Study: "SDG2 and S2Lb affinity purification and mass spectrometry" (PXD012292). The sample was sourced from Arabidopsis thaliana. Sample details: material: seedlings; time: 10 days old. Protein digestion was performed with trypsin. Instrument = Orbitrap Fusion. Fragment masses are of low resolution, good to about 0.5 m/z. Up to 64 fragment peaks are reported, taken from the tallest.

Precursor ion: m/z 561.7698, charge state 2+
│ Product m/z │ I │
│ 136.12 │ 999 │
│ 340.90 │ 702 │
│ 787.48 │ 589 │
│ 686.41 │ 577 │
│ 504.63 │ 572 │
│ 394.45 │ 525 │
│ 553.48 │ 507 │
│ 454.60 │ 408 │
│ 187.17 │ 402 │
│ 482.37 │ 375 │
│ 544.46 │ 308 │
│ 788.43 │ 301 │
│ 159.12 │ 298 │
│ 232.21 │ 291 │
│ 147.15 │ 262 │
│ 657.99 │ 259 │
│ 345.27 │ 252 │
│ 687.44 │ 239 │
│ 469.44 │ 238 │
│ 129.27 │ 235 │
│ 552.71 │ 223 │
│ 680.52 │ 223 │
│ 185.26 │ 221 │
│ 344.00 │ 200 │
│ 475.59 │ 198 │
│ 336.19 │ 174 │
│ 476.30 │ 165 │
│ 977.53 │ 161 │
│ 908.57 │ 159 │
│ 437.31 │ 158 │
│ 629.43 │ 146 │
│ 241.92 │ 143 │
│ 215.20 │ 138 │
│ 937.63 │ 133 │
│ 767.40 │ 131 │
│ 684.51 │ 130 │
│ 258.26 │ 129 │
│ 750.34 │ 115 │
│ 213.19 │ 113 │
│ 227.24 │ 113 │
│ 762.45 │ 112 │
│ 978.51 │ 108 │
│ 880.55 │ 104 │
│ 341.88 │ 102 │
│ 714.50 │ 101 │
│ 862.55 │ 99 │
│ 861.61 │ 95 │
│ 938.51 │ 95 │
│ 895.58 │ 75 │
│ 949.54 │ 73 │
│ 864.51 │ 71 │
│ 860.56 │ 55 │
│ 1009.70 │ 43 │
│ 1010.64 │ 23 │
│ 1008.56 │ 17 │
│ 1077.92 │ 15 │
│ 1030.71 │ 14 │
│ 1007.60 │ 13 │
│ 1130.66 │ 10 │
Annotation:
232.21  y2 +GR
345.27  y3 +I
482.37  y4 +H
629.43  y5 +F
686.41  y6 +G
344.00  y6²⁺
787.48  y7 +T
394.45  y7²⁺
1007.60  y9 +GY
504.63  y9²⁺
336.19  b3 +DGY
437.31  b4 +T
215.20  y2-NH3
750.34  a7
552.71  precursor-H2O²⁺
136.12  Imm-Y
687.44  y6 iso1
788.43  y7 iso1
First choice: DGYTGFHIGR 99%
Elemental formula: C50H71N15O15; Calculated monoisotopic mass: 1121.5254 Da; Precursor error: -0.3 ppm; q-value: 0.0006; Order taken from the database: G2-Y3, G9-R10